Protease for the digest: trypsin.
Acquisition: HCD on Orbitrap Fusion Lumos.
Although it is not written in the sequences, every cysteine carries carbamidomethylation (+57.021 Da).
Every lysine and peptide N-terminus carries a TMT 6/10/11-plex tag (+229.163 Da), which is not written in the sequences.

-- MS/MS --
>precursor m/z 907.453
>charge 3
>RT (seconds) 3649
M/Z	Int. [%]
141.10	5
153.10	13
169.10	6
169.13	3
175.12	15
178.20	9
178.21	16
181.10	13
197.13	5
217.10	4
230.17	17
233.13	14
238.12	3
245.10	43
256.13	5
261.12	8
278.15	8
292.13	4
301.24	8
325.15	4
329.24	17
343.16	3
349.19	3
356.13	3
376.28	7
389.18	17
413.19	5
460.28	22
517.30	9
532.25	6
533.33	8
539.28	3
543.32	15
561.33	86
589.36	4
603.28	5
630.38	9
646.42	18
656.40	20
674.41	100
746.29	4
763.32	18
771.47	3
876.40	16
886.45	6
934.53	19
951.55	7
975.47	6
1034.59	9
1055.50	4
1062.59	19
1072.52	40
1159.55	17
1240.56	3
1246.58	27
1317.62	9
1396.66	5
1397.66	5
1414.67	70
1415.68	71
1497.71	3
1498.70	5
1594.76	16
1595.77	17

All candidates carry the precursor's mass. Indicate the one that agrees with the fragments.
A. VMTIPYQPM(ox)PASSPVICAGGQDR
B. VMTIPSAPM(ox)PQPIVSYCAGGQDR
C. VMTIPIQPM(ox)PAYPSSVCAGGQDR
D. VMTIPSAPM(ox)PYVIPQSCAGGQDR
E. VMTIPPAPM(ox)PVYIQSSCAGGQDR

Answer: A

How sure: high
Labelled peaks:
y1+	175.12
y4++	238.12
y5+	532.25
y6+	603.28
y7+	763.32
y8+	876.40
y9+	975.47
y10+	1072.52
y11+	1159.55
y12+	1246.58
y13+	1317.62
y14+	1414.67
b1+	329.24
b2+	460.28
b3+	561.33
b4+	674.41
b5+	771.47
b6+	934.53
b7+	1062.59
y7-NH3+	746.29
y10-NH3+	1055.50
y14-H2O+	1396.66
y14-NH3+	1397.66
y15-CH4SO+	1497.71
y16-CH4SO+	1594.76
b3-H2O+	543.32
b4-H2O+	656.40
a1+	301.24
a3+	533.33
a4+	646.42
a7+	1034.59
int PA-CO	141.10
int PA	169.10
int PV-CO	169.13
int PV	197.13
int PM(ox)-CO	217.10
int PY-CO	233.13
int PM(ox)	245.10
int PAS	256.13
int PY	261.12
int YQ	292.13
int PASS	343.16
int PYQ	389.18
int PM(ox)PA	413.19
int PASSPV	539.28
cleaved tag	230.17
y14+ 13C	1415.68
y15-CH4SO+ 13C	1498.70
y16-CH4SO+ 13C	1595.77